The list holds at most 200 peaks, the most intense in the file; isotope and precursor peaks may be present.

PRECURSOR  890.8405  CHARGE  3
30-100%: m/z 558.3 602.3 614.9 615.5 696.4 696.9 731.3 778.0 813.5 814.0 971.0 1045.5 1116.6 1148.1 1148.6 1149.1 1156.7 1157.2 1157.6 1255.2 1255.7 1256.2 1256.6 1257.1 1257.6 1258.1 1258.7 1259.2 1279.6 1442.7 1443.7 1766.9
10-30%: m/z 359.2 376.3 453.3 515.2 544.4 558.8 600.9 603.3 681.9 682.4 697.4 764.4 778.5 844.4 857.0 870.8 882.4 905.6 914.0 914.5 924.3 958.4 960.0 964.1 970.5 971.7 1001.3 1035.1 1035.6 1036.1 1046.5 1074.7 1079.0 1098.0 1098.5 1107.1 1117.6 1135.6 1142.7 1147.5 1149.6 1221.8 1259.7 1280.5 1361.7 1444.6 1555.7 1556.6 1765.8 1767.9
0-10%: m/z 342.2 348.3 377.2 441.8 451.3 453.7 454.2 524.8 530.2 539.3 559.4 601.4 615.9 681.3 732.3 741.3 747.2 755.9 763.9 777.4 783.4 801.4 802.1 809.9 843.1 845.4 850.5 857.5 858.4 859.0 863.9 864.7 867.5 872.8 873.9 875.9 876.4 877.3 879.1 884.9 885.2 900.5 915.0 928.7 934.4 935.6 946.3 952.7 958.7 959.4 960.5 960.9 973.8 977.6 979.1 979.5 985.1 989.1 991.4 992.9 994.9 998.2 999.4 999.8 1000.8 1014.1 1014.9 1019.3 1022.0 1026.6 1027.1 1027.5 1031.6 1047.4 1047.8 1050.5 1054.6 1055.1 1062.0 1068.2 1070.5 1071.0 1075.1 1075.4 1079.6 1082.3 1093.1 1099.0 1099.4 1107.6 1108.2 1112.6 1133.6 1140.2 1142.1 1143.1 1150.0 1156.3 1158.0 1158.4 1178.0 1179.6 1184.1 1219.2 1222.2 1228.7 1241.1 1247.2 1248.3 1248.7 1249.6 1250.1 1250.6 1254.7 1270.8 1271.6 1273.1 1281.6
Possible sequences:
* [TMTpro]-APK[TMTpro]PLIYYASNLESGVPSR [near certain, 99%]
Precursor error: -1.5 ppm
Matched intensity: 37%
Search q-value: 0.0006
Order not fixed by the main ion series: P2-K3, P4-L5, P17-S18
Explained peaks: 348.3 -> a1, 359.2 -> y3, 376.3 -> b1, 377.2 -> b1 isotope, 453.3 -> b3++, 515.2 -> y5, 558.3 -> b5++, 602.3 -> y6, 603.3 -> y6 isotope, 614.9 -> b6++, 696.4 -> b7++, 731.3 -> y7, 732.3 -> y7 isotope, 778.0 -> b8++, 813.5 -> b9++, 844.4 -> y8, 845.4 -> y8 isotope, 857.0 -> b10++, 905.6 -> b3, 914.0 -> b11++, 958.4 -> y9, 971.0 -> b12++, 1035.1 -> b13++, 1045.5 -> y10, 1046.5 -> y10 isotope, 1107.1 -> b15++, 1116.6 -> y11, 1117.6 -> y11 isotope, 1148.6 -> y18++, 1157.2 -> b16++, 1248.7 -> b18++, 1279.6 -> y12, 1280.5 -> y12 isotope, 1442.7 -> y13, 1443.7 -> y13 isotope, 1555.7 -> y14, 1556.6 -> y14 isotope, 1765.8 -> y16, 1766.9 -> y16 isotope

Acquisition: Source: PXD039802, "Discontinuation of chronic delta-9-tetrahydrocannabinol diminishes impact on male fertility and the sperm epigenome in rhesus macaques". The origin of the sample is Macaca mulatta. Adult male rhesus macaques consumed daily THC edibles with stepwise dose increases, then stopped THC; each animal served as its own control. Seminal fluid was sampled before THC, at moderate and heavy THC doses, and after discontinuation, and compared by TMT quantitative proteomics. Experimental condition: run type: fraction series; material: seminal fluid; mixed conditions: pre-THC, moderate THC, heavy THC and post-discontinuation samples plus pooled reference. Digested with trypsin. Data acquired on Orbitrap Fusion. Expect fragment mass errors of up to 0.5 m/z.